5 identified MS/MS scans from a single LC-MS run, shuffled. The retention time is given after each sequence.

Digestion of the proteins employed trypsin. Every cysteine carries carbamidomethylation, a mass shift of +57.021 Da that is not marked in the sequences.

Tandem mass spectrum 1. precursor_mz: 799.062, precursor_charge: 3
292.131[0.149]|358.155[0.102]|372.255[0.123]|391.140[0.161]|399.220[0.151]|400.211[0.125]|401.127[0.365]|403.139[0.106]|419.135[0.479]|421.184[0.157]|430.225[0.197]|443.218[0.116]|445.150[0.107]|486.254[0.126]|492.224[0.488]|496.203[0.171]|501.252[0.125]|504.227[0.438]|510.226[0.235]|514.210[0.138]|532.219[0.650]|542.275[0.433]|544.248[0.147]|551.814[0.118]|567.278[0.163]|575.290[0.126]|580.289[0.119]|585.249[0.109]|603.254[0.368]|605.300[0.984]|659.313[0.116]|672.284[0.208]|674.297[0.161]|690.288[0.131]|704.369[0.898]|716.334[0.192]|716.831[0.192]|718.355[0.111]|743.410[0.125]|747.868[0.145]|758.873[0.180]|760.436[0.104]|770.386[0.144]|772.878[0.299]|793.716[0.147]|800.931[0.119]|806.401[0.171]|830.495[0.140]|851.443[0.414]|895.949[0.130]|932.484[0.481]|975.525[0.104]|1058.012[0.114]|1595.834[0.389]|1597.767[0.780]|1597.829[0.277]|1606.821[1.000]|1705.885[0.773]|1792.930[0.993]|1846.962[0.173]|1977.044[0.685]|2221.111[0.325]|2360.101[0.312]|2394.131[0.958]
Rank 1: SSDELASVLDGKDNLFVIACNK, probability 0.99
Annotated peaks: 1606.82: y14; 1792.93: y16; 605.30: y5; 704.37: y6; 1705.89: y15; 1977.04: y18; 532.22: b5; 492.22: y4; 932.48: y17(2+); 419.14: b4; 504.23: a5; 851.44: y7; 603.25: b6; 401.13: b4-H2O; 2221.11: y20; 772.88: b15(2+); 672.28: b7-H2O; 716.33: b14(2+); 716.83: b14(2+) iso1; 1846.96: y17-NH3; 421.18: y3; 514.21: b5-H2O; 690.29: b7; 895.95: b17(2+); 659.31: b13(2+); 585.25: b6-H2O
Recorded at 75.7 min

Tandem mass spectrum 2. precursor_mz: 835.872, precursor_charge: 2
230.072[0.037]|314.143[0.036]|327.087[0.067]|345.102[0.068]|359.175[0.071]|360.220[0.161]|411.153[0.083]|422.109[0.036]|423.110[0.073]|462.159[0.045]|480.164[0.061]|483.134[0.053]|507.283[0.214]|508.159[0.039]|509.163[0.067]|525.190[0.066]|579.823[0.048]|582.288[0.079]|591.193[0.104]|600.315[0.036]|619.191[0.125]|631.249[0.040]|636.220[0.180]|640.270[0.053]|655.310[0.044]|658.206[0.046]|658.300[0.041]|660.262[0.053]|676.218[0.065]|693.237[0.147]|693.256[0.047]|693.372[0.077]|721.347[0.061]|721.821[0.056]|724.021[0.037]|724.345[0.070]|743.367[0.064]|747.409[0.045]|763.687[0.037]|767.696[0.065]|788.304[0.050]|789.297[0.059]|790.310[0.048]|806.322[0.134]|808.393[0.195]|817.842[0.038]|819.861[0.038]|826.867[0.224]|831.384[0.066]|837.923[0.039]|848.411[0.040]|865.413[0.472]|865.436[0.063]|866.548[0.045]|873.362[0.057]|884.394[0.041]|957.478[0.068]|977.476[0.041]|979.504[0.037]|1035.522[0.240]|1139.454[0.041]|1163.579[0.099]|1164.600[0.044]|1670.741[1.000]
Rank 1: NDDYQGLGDWFVNK, probability 0.99
Annotated peaks: 1670.74: precursor; 865.41: y7; 1035.52: y9; 826.87: precursor-H2O(2+); 507.28: y4; 808.39: y6; 636.22: b5; 360.22: y3; 806.32: b7; 619.19: b5-NH3; 1163.58: y10; 582.29: y10(2+); 693.37: y5; 345.10: b3; 327.09: b3-H2O; 676.22: b6-NH3; 721.35: y12(2+); 789.30: b7-NH3; 788.30: b7-H2O; 693.26: b6; 655.31: y11-NH3(2+); 508.16: b4; 230.07: b2
Recorded at 63.3 min

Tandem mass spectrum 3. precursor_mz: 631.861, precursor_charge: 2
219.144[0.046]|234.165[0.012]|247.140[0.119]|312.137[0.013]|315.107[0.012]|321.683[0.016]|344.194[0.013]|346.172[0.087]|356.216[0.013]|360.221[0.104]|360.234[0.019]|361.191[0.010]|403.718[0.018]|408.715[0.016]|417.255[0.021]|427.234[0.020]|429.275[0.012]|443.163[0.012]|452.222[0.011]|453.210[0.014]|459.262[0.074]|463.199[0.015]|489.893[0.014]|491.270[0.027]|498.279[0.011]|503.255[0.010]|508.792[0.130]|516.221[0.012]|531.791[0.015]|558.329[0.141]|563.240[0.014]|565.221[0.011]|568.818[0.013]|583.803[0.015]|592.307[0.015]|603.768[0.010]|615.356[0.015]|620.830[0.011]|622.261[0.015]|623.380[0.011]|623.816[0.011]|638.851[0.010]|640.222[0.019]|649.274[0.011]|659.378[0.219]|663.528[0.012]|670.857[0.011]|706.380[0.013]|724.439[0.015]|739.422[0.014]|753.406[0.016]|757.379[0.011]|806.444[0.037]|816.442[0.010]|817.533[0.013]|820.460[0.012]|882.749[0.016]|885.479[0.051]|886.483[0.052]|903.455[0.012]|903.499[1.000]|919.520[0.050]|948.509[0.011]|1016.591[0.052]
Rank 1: VFIPFTVGGGIR, probability 0.99
Annotated peaks: 903.50: y9; 659.38: y7; 558.33: y6; 508.79: y10(2+); 247.14: b2; 360.22: b3; 346.17: internal PFT; 459.26: y5; 1016.59: y10; 886.48: y9-NH3; 885.48: y9-H2O; 219.14: a2; 806.44: y8; 403.72: y8(2+); 321.68: y7-NH3(2+)
Recorded at 67.5 min

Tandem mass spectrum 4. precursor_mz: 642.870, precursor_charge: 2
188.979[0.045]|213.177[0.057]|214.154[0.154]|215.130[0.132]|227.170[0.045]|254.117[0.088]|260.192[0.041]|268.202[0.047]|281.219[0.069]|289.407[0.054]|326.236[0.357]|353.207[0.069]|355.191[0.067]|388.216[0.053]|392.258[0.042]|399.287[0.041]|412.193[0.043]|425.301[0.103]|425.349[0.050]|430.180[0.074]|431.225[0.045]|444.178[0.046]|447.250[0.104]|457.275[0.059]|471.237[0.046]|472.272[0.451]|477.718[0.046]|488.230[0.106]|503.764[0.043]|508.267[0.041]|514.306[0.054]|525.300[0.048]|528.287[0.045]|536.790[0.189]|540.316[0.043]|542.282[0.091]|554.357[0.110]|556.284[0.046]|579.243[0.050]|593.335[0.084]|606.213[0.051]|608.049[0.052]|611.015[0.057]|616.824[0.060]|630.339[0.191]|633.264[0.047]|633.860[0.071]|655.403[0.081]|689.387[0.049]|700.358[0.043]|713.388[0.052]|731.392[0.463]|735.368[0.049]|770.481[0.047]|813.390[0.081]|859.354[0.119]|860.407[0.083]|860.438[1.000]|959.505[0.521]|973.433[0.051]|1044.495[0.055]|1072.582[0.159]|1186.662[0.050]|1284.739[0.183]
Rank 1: VLLVETSAPDIK, probability 0.99
Annotated peaks: 860.44: y8; 959.51: y9; 731.39: y7; 472.27: y4; 326.24: b3; 630.34: y6; 536.79: y10(2+); 1284.74: precursor; 1072.58: y10; 554.36: b5; 593.34: y11(2+); 655.40: b6; 633.86: precursor-H2O(2+); 713.39: y7-H2O; 525.30: y5-H2O; 528.29: y10-NH3(2+); 260.19: y2
Recorded at 45.6 min

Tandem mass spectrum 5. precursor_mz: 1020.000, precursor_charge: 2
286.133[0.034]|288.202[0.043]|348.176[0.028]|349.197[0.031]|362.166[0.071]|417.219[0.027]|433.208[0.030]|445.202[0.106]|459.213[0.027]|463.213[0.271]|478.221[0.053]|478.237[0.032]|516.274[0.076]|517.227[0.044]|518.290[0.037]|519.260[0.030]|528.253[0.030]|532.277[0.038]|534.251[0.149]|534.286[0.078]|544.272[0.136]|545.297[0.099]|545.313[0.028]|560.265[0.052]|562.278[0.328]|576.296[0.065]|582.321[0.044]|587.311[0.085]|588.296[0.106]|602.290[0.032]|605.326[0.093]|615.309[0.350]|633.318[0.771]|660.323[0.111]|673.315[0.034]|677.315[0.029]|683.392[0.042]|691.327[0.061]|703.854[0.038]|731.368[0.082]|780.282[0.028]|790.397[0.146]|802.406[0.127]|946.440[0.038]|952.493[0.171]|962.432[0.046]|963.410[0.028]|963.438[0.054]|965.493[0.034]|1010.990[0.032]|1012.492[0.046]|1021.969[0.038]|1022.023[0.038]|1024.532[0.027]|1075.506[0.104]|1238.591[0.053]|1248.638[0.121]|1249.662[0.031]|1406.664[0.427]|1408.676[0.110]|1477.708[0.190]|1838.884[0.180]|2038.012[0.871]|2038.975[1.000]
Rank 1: TVFDVAPAYLCAADGAELR, probability 0.99
Annotated peaks: 2038.98: precursor; 633.32: b6; 1406.66: y13; 615.31: b6-H2O; 562.28: b5; 463.21: b4; 1477.71: y14; 1838.88: y17; 544.27: b5-H2O; 802.41: y8; 660.32: y6; 445.20: b4-H2O; 1075.51: y10; 545.30: y5; 605.33: a6; 731.37: y7; 534.29: a5; 362.17: internal VFD; 963.44: y9 iso1; 1238.59: y11; 962.43: y9; 288.20: y2; 1010.99: precursor-H2O(2+); 433.21: internal FDVA
Recorded at 73.0 min